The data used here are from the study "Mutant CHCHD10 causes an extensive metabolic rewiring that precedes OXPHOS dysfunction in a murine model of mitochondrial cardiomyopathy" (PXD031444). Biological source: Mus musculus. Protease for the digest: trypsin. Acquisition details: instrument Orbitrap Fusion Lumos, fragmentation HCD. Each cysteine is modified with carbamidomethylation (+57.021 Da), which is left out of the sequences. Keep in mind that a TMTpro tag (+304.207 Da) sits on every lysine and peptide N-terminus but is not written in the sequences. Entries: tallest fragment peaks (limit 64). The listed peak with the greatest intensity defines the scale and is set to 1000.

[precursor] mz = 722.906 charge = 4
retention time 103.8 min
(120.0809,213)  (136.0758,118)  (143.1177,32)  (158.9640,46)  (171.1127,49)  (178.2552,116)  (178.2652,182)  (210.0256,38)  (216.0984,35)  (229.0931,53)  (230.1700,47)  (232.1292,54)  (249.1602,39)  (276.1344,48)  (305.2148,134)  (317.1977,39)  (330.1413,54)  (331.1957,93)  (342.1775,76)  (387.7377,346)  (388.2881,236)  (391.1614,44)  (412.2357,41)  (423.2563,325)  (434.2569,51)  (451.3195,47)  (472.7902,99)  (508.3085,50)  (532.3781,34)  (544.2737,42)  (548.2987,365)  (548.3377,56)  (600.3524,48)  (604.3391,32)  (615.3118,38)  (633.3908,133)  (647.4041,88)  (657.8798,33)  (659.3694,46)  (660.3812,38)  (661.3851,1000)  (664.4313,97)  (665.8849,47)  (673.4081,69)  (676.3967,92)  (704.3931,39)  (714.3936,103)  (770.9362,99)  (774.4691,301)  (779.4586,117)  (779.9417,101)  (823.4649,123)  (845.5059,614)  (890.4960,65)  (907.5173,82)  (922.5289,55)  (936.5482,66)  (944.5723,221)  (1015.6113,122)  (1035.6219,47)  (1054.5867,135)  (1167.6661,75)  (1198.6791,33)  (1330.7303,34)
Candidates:
- ENIIAVATTNNLYIFQDKVN (confidence 99%)
Modifications: only the fixed ones; Molecular formula: C118[13C]14H212N28[15N]4O39; Calculated mass: 2887.5941 Da; Explained intensity: 64%; Protein match: Serine/threonine-protein phosphatase 2A 55 kDa regulatory subunit B alpha isoform (Ppp2r2a, Q6P1F6); Protein positions: 428-447; Precursor neutral mass: 2887.595 Da
Explained peaks:
661.3851,b3
845.5059,b5
548.2987,b2
774.4691,b4
944.5723,b6
120.0809,imm. F
1054.5867,y6
305.2148,tag ion
633.3908,a3
823.4649,int FQDK
1015.6113,b7
136.0758,imm. Y
779.4586,y4
664.4313,y3
676.3967,int QDK
647.4041,y3-NH3
907.5173,y5
342.1775,int NNL
1167.6661,y7
890.4960,y5-NH3
548.3377,int DK
232.1292,y2
330.1413,int TNN
229.0931,int NN
434.2569,b1
171.1127,int AV
276.1344,int FQ
391.1614,int FQD
216.0984,int TN
532.3781,int KV
1330.7303,y8
143.1177,int AV-CO